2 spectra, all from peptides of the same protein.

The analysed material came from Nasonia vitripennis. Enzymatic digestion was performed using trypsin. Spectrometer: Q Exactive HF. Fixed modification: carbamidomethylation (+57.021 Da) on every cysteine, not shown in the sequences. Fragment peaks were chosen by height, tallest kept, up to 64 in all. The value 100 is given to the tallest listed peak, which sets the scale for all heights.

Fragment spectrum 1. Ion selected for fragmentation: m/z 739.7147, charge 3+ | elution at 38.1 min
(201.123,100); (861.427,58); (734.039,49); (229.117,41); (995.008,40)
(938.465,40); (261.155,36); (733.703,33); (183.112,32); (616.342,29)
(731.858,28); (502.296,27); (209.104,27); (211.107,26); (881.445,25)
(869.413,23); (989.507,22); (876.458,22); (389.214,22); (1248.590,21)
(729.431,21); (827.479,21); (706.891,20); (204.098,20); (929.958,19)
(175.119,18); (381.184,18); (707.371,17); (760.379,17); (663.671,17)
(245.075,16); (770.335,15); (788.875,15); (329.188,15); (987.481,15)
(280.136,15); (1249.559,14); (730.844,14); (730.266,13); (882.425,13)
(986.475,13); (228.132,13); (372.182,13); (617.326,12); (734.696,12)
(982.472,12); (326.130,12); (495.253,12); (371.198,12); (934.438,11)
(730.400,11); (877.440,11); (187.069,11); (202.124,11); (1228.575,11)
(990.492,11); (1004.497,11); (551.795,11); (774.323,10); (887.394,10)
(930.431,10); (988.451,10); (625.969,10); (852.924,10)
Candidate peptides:
1) EVINGKSEEELKTEENQLK: 0.99
Identified fragments:
(201.123,100) "a2"; (861.427,58) "y7"; (734.039,49) "parent-NH3(3+)"; (229.117,41) "b2"; (995.008,40) "y17(2+)"
(938.465,40) "y16(2+)"; (261.155,36) "none"; (733.703,33) "parent-H2O(3+)"; (183.112,32) "none"; (616.342,29) "none"
(731.858,28) "none"; (502.296,27) "y4"; (209.104,27) "none"; (211.107,26) "b2-H2O"; (881.445,25) "y15(2+)"
(869.413,23) "none"; (989.507,22) "none"; (876.458,22) "none"; (389.214,22) "none"; (1248.590,21) "none"
(729.431,21) "none"; (827.479,21) "none"; (706.891,20) "none"; (204.098,20) "none"; (929.958,19) "y16-NH3(2+)"
(175.119,18) "none"; (381.184,18) "none"; (707.371,17) "none"; (760.379,17) "y6"; (663.671,17) "y17(3+)"
(245.075,16) "none"; (770.335,15) "none"; (788.875,15) "none"; (329.188,15) "none"; (987.481,15) "b9 M+1"
(280.136,15) "none"; (1249.559,14) "none"; (730.844,14) "none"; (730.266,13) "none"; (882.425,13) "none"
(986.475,13) "b9"; (228.132,13) "int(IN)"; (372.182,13) "y6-NH3(2+)"; (617.326,12) "none"; (734.696,12) "none"
(982.472,12) "none"; (326.130,12) "none"; (495.253,12) "b5-H2O"; (371.198,12) "none"; (934.438,11) "none"
(730.400,11) "none"; (877.440,11) "none"; (187.069,11) "none"; (202.124,11) "a2 M+1"; (1228.575,11) "none"
(990.492,11) "none"; (1004.497,11) "none"; (551.795,11) "none"; (774.323,10) "none"; (887.394,10) "none"
(930.431,10) "none"; (988.451,10) "none"; (625.969,10) "none"; (852.924,10) "y14(2+)"
Probable second peptide in the scan: EVDEQM[Oxidation]LNIQNK (2+), giving 261.155 y2; 389.214 y3; 616.342 y5; 876.458 y7; 1248.590 y10

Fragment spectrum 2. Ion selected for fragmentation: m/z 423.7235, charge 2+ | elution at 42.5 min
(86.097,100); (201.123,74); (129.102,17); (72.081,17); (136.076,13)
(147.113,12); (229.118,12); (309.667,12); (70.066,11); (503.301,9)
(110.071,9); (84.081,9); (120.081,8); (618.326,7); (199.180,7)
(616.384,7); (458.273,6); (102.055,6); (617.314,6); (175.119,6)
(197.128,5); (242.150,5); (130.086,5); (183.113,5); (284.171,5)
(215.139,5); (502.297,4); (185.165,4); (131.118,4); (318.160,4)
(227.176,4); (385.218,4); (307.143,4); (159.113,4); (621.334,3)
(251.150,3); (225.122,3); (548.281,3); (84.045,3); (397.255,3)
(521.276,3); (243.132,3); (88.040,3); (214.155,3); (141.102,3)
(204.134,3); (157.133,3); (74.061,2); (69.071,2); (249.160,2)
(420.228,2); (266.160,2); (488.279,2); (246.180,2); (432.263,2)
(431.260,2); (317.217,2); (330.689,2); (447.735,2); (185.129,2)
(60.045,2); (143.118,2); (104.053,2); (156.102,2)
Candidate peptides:
1) DLPTLCK: 0.95
Identified fragments:
(86.097,100) "immonium L/I"; (201.123,74) "a2"; (129.102,17) "y1-H2O"; (72.081,17) "none"; (136.076,13) "none"
(147.113,12) "y1"; (229.118,12) "b2"; (309.667,12) "y5(2+)"; (70.066,11) "immonium P"; (503.301,9) "none"
(110.071,9) "none"; (84.081,9) "immonium K-NH3"; (120.081,8) "none"; (618.326,7) "y5"; (199.180,7) "none"
(616.384,7) "none"; (458.273,6) "none"; (102.055,6) "none"; (617.314,6) "none"; (175.119,6) "none"
(197.128,5) "int(TL-H2O)"; (242.150,5) "none"; (130.086,5) "y1-NH3"; (183.113,5) "none"; (284.171,5) "none"
(215.139,5) "int(TL)"; (502.297,4) "none"; (185.165,4) "none"; (131.118,4) "none"; (318.160,4) "none"
(227.176,4) "none"; (385.218,4) "none"; (307.143,4) "y2"; (159.113,4) "none"; (621.334,3) "none"
(251.150,3) "none"; (225.122,3) "none"; (548.281,3) "none"; (84.045,3) "none"; (397.255,3) "none"
(521.276,3) "y4"; (243.132,3) "none"; (88.040,3) "a1"; (214.155,3) "none"; (141.102,3) "none"
(204.134,3) "none"; (157.133,3) "none"; (74.061,2) "immonium T"; (69.071,2) "none"; (249.160,2) "none"
(420.228,2) "y3"; (266.160,2) "none"; (488.279,2) "none"; (246.180,2) "none"; (432.263,2) "none"
(431.260,2) "none"; (317.217,2) "none"; (330.689,2) "none"; (447.735,2) "none"; (185.129,2) "none"
(60.045,2) "none"; (143.118,2) "none"; (104.053,2) "none"; (156.102,2) "none"

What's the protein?
Apoptosis inhibitor 5 (A0A7M7Q944).

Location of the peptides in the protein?
DLPTLCK (87-93), EVINGKSEEELKTEENQLK (388-406).

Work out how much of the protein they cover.
26 out of 539 residues (5%).